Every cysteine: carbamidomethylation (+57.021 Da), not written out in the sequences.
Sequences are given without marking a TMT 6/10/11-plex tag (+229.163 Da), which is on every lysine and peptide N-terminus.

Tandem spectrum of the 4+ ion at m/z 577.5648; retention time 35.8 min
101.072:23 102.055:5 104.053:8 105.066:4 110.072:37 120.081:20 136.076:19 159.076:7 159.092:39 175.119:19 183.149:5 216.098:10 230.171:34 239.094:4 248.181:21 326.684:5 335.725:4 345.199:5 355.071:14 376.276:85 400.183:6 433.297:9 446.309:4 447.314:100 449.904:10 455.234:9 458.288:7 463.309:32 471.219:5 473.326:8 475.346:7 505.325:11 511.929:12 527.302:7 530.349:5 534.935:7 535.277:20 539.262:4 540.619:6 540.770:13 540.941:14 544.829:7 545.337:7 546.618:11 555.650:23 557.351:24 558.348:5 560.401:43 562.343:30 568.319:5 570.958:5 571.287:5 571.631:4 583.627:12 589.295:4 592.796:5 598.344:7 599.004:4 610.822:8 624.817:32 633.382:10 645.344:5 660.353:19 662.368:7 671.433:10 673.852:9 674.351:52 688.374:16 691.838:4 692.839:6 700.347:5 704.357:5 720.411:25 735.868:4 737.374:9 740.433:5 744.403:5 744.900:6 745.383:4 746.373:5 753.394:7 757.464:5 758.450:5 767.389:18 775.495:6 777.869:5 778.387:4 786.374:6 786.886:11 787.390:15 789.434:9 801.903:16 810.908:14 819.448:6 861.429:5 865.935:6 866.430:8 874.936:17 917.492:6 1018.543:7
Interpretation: DIVMTQTPSSQAVSAGEK (firm, 99%)
Modified residues: only the fixed ones
Molecular formula: C92[13C]8H169N23[15N]2O34S
Bonds covered: 11 of 17
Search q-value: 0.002
Neutral mass: 2306.230 Da
Peaks accounted for: 376.276: y1 | 505.325: y2 | 562.343: y3 | 633.382: y4 | 720.411: y5 | 645.344: y11++ | 345.199: b1 | 458.288: b2 | 557.351: b3 | 789.434: b5 | 917.492: b6 | 1018.543: b7 | 801.903: y14-NH3++ | 101.072: imm(Q) | 102.055: imm(E) | 104.053: imm(M) | 230.171: cleaved tag

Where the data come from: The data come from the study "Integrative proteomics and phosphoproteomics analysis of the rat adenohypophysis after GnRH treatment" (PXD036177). The sample under study is from Rattus norvegicus. Recorded for this sample: material: adenohypophysis; multiplexed conditions: negative control and GnRH (gonadorelin) treated. The proteins were cleaved with trypsin. Run on Q Exactive HF, fragmented with HCD.